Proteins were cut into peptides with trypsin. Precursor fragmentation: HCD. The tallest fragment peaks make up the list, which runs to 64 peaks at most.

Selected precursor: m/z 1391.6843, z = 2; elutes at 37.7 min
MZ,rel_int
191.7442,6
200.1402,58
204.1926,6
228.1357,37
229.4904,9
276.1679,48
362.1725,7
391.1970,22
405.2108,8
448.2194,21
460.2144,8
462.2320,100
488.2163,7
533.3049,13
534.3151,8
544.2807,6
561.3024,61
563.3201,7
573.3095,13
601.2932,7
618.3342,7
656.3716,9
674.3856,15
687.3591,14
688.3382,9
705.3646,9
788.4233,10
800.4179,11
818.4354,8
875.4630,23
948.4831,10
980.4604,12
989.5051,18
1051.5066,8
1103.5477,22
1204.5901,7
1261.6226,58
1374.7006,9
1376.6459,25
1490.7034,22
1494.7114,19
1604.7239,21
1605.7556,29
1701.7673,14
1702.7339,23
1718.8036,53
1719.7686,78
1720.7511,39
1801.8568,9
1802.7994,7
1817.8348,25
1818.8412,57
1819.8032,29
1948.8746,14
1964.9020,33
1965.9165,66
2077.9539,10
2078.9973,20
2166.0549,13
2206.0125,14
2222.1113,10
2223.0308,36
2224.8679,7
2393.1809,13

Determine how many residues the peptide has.
Number of residues: 26.

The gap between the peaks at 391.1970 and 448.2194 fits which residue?
The difference is 57.0224, which corresponds to glycine (G), residue mass 57.0215.

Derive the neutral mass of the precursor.
2781.354 Da, found by subtracting 1.00728 from the m/z and multiplying the difference by 2.

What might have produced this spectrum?
NIYGLGSLFVNNNDGTNNSNIVGETR
Certainty: 99%

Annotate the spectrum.
462.2320,y4
1965.9165,y18 M+1
561.3024,b5
200.1402,a2
1261.6226,y12
276.1679,y2
228.1357,b2
1964.9020,y18
1817.8348,y17
1376.6459,y13
875.4630,y8
1490.7034,y14
1103.5477,y10
391.1970,b3
448.2194,b4
1604.7239,y15
989.5051,y9
674.3856,y6
687.3591,b7-H2O
1701.7673,y16-NH3
800.4179,b8-H2O
2077.9539,y19
948.4831,b9-NH3
788.4233,y7
705.3646,b7
688.3382,b7-NH3
656.3716,y6-H2O
405.2108,y3
818.4354,b8
618.3342,b6
601.2932,b6-NH3
1204.5901,y11
544.2807,b5-NH3

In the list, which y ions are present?
y2, y3, y4, y6, y7, y8, y9, y10, y11, y12, y13, y14, y15, y17, y18 and y19.

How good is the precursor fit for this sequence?
Taking 1391.6732 as the calculated m/z, the error equals +8.0 ppm.

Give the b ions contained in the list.
b2, b3, b4, b5, b6, b7 and b8.